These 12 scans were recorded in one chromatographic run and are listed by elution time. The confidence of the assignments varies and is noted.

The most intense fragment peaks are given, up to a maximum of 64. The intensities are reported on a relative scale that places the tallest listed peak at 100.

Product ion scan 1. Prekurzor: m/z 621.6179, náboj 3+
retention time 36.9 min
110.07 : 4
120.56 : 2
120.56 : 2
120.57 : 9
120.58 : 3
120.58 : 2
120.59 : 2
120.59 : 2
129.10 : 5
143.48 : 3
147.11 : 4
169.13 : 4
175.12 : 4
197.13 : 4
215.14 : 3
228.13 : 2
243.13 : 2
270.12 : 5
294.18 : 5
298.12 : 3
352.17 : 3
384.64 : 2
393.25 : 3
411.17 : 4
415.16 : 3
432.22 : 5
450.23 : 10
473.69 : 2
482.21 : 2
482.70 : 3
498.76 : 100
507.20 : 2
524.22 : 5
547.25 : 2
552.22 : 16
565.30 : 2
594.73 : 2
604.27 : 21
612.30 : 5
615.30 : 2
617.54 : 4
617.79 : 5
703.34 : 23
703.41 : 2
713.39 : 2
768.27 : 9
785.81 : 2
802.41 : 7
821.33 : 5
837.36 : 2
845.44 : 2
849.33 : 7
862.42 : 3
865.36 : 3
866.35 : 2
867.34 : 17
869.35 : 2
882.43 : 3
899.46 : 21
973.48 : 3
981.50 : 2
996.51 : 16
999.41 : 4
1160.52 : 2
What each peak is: 110.07 imm. H; 169.13 int. PV-CO; 175.12 y1; 197.13 int. PV; 294.18 int. PPV; 352.17 y6++; 393.25 int. PPVV; 415.16 b4; 432.22 y3; 450.23 y8++; 473.69 b8-H2O++; 482.70 b8++; 498.76 y9++; 524.22 a5; 547.25 y4; 552.22 b5; 565.30 int. PPVVGD; 604.27 y5; 703.34 y6; 802.41 y7; 849.33 b7-H2O; 867.34 b7; 882.43 y8-NH3; 899.46 y8; 996.51 y9; 1160.52 b10
Putative peptide: NDNAHWEPPVVGDQER (75%)

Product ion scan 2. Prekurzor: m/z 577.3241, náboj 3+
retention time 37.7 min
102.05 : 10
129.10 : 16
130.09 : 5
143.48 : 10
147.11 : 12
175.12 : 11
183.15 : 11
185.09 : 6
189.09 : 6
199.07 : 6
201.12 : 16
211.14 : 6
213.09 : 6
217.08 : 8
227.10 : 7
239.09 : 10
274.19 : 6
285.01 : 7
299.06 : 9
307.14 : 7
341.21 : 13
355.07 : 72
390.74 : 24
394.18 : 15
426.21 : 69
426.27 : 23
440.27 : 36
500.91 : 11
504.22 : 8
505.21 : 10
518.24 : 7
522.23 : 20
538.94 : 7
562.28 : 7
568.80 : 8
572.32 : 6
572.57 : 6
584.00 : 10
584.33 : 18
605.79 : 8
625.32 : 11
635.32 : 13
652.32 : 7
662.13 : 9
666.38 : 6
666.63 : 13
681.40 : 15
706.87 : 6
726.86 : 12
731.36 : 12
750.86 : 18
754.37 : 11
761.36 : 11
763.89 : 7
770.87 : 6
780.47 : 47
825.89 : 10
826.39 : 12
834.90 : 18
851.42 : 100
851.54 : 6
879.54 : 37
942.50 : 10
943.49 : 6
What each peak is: 102.05 imm. E; 129.10 y1-H2O; 130.09 y1-NH3; 147.11 y1; 341.21 b6++; 390.74 b7++; 426.21 y7++; 440.27 b8++; 625.32 y5; 681.40 b6; 754.37 y6; 780.47 b7; 851.42 y7; 851.54 a8; 879.54 b8
Putative peptide: KIRPADVVPETIM[Dioxidation]TK (40%)

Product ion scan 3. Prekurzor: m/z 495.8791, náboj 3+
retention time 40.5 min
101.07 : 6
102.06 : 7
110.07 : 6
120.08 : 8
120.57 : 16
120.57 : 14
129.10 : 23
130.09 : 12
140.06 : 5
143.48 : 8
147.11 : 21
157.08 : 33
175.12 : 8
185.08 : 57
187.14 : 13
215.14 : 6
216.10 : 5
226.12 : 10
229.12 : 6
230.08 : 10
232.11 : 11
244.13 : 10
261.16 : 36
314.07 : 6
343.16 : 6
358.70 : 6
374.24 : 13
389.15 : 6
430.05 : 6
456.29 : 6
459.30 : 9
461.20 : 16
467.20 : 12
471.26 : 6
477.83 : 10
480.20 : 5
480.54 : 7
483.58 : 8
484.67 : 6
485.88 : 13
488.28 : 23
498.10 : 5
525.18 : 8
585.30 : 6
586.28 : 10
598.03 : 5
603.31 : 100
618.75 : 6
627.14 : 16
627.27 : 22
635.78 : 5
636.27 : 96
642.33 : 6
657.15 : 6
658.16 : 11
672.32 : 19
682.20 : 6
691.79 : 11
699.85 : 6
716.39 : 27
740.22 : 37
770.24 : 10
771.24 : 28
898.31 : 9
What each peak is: 101.07 imm. Q; 129.10 y1-H2O; 130.09 y1-NH3; 147.11 y1; 216.10 b2; 244.13 y2-NH3; 261.16 y2; 343.16 int. IDN; 358.70 y6++; 374.24 y3; 471.26 y4-NH3; 488.28 y4; 585.30 y5-H2O; 586.28 y5-NH3; 603.31 y5; 657.15 b5; 716.39 y6; 770.24 b6
Putative peptide: SQC[Carbamidomethyl]VELIDNINK, carrying an iron(III) ion in place of three protons (+52.911 Da) at an undetermined site (90%)

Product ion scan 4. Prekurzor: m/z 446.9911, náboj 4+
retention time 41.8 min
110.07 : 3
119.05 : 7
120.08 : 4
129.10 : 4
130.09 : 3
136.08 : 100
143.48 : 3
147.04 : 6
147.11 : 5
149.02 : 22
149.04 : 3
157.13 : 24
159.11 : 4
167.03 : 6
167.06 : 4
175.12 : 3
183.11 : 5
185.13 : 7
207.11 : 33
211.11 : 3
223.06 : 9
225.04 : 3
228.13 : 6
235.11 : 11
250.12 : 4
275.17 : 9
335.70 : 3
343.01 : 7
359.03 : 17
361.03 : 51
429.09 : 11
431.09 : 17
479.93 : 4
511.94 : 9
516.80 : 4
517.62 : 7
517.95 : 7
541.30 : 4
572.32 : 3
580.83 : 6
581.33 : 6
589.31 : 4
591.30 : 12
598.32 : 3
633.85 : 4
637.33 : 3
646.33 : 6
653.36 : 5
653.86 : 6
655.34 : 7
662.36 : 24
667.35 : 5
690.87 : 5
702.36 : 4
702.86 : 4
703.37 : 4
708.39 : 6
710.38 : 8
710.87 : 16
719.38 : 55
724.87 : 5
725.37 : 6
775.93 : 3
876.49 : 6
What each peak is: 110.07 imm. H; 129.10 y1-H2O; 130.09 y1-NH3; 136.08 imm. Y; 147.11 y1; 157.13 int. AL-CO; 185.13 int. AL; 207.11 a2; 228.13 y5+++; 235.11 b2; 479.93 y11+++; 516.80 y8++; 517.62 y12+++; 517.95 y12+++ M+1; 541.30 y13+++; 572.32 y9-NH3++; 580.83 y9++; 581.33 y9++ M+1; 653.36 y10-H2O++; 653.86 y10-H2O++ M+1; 662.36 y10++; 710.38 y11-H2O++; 710.87 y11-NH3++; 719.38 y11++; 775.93 y12++; 876.49 y7
Putative peptide: YALNYQRPPLH[Carbamidomethyl]IDK (50%); or YALNYQRPPLHID[Carbamidomethyl]K (20%)
Localization is not certain.

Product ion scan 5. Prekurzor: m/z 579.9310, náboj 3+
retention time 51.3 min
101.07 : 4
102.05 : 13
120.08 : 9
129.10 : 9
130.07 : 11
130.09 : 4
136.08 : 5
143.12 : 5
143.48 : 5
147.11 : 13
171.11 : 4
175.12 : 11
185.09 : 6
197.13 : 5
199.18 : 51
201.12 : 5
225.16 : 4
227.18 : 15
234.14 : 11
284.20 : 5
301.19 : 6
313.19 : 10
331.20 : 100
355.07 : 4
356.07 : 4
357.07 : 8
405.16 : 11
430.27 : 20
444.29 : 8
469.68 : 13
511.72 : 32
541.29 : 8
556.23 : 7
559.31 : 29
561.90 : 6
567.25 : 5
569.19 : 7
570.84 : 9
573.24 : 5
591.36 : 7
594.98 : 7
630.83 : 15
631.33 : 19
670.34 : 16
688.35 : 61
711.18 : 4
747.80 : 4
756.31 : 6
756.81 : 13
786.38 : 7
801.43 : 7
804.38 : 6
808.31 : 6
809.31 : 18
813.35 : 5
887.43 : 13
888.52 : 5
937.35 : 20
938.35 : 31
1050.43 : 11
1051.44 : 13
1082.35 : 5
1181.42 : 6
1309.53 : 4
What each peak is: 102.05 imm. E; 129.10 y1-H2O; 130.09 y1-NH3; 143.12 int. LG-CO; 147.11 y1; 171.11 int. LG; 185.09 int. PS; 197.13 int. VP; 199.18 a2; 227.18 b2; 234.14 y2; 284.20 b3; 313.19 y3-H2O; 331.20 y3; 430.27 y4; 541.29 y5-H2O; 559.31 y5; 670.34 y6-H2O; 688.35 y6; 756.31 y13++; 801.43 y7; 808.31 b7; 937.35 b8; 1050.43 b9; 1051.44 b9 M+1
Putative peptide: ILGLNEDEIEEVPSK plus an iron(III) ion in place of three protons (+52.911 Da), site not determined (90%)

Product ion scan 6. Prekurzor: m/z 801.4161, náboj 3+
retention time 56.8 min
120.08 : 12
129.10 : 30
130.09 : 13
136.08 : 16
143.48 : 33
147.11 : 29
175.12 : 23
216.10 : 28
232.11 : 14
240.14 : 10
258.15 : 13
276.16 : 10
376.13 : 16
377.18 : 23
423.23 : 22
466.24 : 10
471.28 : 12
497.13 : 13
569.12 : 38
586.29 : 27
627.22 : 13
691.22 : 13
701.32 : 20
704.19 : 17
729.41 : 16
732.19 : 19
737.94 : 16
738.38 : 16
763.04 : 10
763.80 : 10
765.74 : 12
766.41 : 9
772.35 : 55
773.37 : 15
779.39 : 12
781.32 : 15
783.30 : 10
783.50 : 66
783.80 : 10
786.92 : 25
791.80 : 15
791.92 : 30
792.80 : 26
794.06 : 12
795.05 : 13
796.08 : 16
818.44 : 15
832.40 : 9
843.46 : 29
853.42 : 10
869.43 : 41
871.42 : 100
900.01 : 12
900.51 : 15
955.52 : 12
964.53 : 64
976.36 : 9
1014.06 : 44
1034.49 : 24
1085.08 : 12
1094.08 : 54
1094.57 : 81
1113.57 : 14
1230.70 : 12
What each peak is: 129.10 y1-H2O; 130.09 y1-NH3; 147.11 y1; 216.10 b2; 376.13 b3; 729.41 y12++; 786.92 y13++; 818.44 y7; 843.46 y14++; 900.01 y15++; 900.51 y15++ M+1; 955.52 y16-H2O++; 964.53 y16++; 1014.06 y17++; 1085.08 y18-H2O++; 1094.08 y18++; 1094.57 y18++ M+1
Putative peptide: SQC[Carbamidomethyl]VELIDNINK[Carbamidomethyl]IESEGLRK (70%)

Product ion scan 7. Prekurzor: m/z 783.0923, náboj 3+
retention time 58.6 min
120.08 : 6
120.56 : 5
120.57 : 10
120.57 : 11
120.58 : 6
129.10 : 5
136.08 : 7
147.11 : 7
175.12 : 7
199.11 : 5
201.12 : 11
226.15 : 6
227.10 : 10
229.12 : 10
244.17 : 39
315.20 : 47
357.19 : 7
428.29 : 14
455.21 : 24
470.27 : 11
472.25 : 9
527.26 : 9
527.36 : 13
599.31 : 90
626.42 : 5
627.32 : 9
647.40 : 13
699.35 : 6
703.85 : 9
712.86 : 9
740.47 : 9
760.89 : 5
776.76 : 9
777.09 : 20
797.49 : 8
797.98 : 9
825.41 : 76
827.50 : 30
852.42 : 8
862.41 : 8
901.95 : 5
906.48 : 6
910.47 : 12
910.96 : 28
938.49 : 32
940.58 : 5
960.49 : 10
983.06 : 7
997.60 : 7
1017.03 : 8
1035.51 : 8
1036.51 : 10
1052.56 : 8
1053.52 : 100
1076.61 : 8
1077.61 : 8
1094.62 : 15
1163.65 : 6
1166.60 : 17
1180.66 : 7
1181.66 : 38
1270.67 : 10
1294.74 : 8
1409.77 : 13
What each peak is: 129.10 y1-H2O; 147.11 y1; 199.11 int. EP-CO; 201.12 int. LS; 226.15 y2-H2O; 227.10 int. EP; 229.12 int. ID; 244.17 y2; 315.20 y3; 357.19 b3; 428.29 y4; 455.21 int. PEID; 470.27 b4; 527.26 b9++; 527.36 y5; 599.31 b5; 626.42 y6; 627.32 b11++; 740.47 y7; 760.89 b14++; 777.09 p-H2O+++; 825.41 b7; 827.50 y8; 852.42 b16-H2O++; 901.95 b17-H2O++; 910.96 b17++; 938.49 b8; 940.58 y9; 960.49 b18++; 997.60 y10; 1017.03 b19++; 1035.51 b9-H2O; 1036.51 b9-H2O M+1; 1053.52 b9; 1076.61 y11-H2O; 1077.61 y11-H2O M+1; 1094.62 y11; 1163.65 y12-H2O; 1166.60 b10; 1181.66 y12; 1294.74 y13; 1409.77 y14
Putative peptide: RAEIEPEIDLSN[Ammonia-loss]GLSNVVIAPK (90%)
Mods: ammonia loss on N12 | Matched intensity: 81%

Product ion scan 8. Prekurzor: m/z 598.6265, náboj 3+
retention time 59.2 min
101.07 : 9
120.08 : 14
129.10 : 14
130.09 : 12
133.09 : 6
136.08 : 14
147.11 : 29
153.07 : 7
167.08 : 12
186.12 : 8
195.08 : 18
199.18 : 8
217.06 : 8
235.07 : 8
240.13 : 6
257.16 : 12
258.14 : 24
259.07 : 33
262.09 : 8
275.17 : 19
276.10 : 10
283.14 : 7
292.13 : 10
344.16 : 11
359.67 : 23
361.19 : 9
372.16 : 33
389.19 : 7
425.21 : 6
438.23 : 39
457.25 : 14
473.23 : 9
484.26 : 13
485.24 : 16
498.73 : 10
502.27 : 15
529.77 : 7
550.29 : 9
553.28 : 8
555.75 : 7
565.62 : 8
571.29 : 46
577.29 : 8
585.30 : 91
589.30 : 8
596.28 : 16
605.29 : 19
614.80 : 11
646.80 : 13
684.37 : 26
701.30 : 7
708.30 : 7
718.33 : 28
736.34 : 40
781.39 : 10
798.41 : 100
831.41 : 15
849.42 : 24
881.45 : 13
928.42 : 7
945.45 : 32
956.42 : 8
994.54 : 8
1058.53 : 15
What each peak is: 101.07 a1; 120.08 imm. F; 129.10 y1-H2O; 130.09 y1-NH3; 136.08 imm. Y; 147.11 y1; 257.16 y2-H2O; 258.14 y2-NH3; 262.09 int. M[Oxidation]N; 275.17 y2; 292.13 int. YQ; 361.19 int. NVF; 438.23 y3; 473.23 y7++; 529.77 y8++; 577.29 p-CH4SO+++; 585.30 y4; 684.37 y5; 718.33 b6-H2O; 736.34 b6; 781.39 y6-NH3; 798.41 y6; 831.41 b7-H2O; 849.42 b7; 881.45 y7-CH4SO; 928.42 y7-NH3; 945.45 y7; 994.54 y8-CH4SO; 1058.53 y8
Putative peptide: QM[Dioxidation]LISMLM[Oxidation]NVFYQK (55%); or QMLISM[Dioxidation]LM[Oxidation]NVFYQK (25%)
Localization is not certain.

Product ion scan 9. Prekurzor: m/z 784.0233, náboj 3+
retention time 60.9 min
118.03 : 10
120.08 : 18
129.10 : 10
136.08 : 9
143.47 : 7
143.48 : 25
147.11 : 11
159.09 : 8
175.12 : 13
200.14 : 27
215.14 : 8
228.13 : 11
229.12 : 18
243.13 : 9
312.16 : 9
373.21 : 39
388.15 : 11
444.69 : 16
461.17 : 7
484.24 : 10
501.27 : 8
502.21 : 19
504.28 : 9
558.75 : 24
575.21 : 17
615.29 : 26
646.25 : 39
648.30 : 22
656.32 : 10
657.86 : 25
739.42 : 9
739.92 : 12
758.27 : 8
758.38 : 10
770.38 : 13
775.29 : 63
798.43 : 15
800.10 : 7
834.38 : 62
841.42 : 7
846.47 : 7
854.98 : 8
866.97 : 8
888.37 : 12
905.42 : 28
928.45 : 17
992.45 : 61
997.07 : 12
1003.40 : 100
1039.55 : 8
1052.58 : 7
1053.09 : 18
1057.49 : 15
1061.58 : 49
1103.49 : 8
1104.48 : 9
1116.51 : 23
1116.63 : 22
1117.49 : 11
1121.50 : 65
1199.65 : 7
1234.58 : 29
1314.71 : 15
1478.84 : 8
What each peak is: 129.10 y1-H2O; 147.11 y1; 159.09 imm. W; 215.14 int. EL-CO; 229.12 int. LD; 243.13 int. EL; 373.21 y3; 461.17 b4; 484.24 y4-NH3; 501.27 y4; 575.21 b5; 646.25 b6; 648.30 y5; 758.27 b7-NH3; 770.38 y6-CH4SO; 775.29 b7; 834.38 y6; 841.42 y7-CH4SO; 888.37 b8; 905.42 y7; 928.45 y8-CH4SO; 992.45 y8; 1003.40 b9; 1057.49 y9-CH4SO; 1103.49 y9-H2O; 1121.50 y9; 1234.58 y10
Putative peptide: [Acetyl]-TMADNAELDIIESAWM[Oxidation]QPEK (35%)

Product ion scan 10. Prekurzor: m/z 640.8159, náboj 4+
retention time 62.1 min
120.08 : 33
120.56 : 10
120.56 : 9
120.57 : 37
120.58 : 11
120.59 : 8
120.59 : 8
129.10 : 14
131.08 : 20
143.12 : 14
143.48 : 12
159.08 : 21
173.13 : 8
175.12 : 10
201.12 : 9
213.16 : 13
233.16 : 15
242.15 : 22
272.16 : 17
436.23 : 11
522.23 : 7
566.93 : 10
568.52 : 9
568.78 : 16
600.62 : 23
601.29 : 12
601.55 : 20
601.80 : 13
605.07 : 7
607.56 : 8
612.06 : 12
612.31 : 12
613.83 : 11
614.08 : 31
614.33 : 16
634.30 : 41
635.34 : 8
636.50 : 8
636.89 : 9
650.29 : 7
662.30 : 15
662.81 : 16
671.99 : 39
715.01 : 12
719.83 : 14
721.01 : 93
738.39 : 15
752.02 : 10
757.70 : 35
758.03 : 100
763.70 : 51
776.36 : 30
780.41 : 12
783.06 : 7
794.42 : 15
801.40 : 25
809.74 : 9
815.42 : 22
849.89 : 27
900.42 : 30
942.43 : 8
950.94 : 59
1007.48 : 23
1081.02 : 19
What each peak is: 120.08 imm. F; 131.08 a2; 159.08 b2; 175.12 y1; 242.15 int. IQ; 272.16 b3; 436.23 y3; 566.93 y13+++; 600.62 y14+++; 634.30 y15+++; 662.30 y10++; 662.81 y10++ M+1; 671.99 y16+++; 719.83 y11++; 721.01 y17+++; 758.03 b19+++; 763.70 y18+++; 776.36 y12++; 801.40 y19+++; 849.89 y13++; 900.42 y14++; 942.43 y15-NH3++; 950.94 y15++; 1007.48 y16++; 1081.02 y17++
Putative peptide: SAIQFLTTFLDNNRHGH[Carbamidomethyl]DFNR (30%); or SAIQFLTTFLDNNRH[Carbamidomethyl]GHDFNR (30%); or SAIQFLTTFLDNNRHGHD[Carbamidomethyl]FNR (10%)
Localization is not certain.

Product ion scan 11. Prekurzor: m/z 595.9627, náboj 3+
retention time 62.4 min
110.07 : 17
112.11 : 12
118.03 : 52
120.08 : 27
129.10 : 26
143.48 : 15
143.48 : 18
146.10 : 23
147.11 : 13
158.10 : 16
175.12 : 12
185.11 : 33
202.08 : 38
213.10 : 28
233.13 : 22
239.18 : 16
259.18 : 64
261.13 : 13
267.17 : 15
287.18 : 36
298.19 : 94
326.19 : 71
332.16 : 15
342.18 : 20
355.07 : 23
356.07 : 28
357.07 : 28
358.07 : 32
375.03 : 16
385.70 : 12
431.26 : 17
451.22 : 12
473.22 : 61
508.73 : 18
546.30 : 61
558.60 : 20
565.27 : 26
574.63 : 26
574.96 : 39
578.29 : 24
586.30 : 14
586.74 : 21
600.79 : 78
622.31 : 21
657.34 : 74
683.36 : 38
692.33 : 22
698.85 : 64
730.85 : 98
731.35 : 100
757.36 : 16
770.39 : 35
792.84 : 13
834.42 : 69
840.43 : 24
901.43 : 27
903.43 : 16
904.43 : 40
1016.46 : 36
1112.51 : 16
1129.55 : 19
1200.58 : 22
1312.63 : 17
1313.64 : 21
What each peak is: 110.07 imm. H; 112.11 a1; 175.12 y1; 202.08 int. NS; 233.13 int. M[Oxidation]I-CO; 261.13 int. M[Oxidation]I; 298.19 a2; 326.19 b2; 332.16 int. M[Oxidation]IA; 342.18 y6++; 385.70 y7++; 451.22 y8++; 473.22 b3; 508.73 y9++; 546.30 y5; 565.27 y10++; 574.63 p-CH4SO+++; 574.96 p-CH4SO+++ M+1; 586.30 b4; 600.79 y11++; 657.34 b5; 683.36 y6; 698.85 y13-CH4SO++; 730.85 y13++; 731.35 y13++ M+1; 770.39 y7; 901.43 y8; 1016.46 y9; 1112.51 y10-NH3; 1129.55 y10; 1200.58 y11
Putative peptide: [Delta:H(2)C(2)]-LWM[Oxidation]IALDMSHGINSR (85%)
Mods: an acetaldehyde adduct on the N-terminus and oxidation on M3 | Matched intensity: 58%

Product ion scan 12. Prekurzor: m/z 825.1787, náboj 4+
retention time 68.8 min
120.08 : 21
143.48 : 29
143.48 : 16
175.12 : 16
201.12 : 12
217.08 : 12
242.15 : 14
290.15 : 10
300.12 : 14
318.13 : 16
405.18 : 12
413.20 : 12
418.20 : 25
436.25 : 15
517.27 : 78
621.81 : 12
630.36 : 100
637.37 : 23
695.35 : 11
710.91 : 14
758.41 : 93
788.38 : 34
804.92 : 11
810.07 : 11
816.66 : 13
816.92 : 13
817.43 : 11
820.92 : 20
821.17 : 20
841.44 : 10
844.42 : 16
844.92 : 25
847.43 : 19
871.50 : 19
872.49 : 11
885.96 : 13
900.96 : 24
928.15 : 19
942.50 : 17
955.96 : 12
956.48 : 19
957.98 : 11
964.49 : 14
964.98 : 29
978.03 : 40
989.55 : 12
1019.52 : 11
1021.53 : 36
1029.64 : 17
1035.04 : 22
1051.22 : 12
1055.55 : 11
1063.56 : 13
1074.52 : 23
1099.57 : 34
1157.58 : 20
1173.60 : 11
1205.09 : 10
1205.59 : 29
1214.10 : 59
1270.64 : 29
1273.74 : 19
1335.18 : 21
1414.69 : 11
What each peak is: 120.08 imm. F; 175.12 y1; 201.12 int. TV; 242.15 int. LQ; 290.15 y2; 418.20 y3; 436.25 y7++; 517.27 y4; 621.81 b12-H2O++; 630.36 y5; 695.35 b13-H2O++; 758.41 y6; 817.43 b15++; 820.92 p-NH3++++; 821.17 p-NH3++++ M+1; 847.43 b23+++; 871.50 y7; 885.96 b16++; 942.50 b17++; 978.03 b18++; 1035.04 b19++; 1074.52 b10; 1099.57 b20++; 1173.60 b11; 1205.09 b22-H2O++; 1205.59 b22-NH3++; 1214.10 b22++; 1270.64 b23++; 1414.69 y12
Putative peptide: M[Oxidation]GETVRPSSIVSFLLHIANENN[Deamidated]LQIVQDR (55%); or M[Oxidation]GETVRPSSIVSFLLHIANEN[Deamidated]NLQIVQDR (30%); or M[Oxidation]GETVRPSSIVSFLLHIAN[Deamidated]ENNLQIVQDR (10%)
Localization is not certain.

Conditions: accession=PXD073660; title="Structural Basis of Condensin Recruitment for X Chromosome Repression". organism=Caenorhabditis elegans. The study asks how the C. elegans dosage compensation condensin IDC is recruited to the X chromosomes and identifies SDC-3 as an adaptor binding the DPY-27 elbow. Purified recombinant condensin IDC subcomplexes and SDC-3 fragments were cross-linked with BS3 and analysed by cross-linking mass spectrometry to support cryo-EM structural modelling. Recombinant proteins cross-linked with 0.5 mM BS3, cross-linked bands excised from SDS-PAGE, in-gel trypsin digest; Vanquish Neo with 50 cm µPAC Neo column, 60 min gradient; Orbitrap Ascend DDA, stepped HCD. Sample conditions: treatment: BS3 cross-linking; dose: 0.5 mM BS3; extract: in-gel trypsin digest of cross-linked bands. The digest was prepared with trypsin. Recorded on Orbitrap Ascend.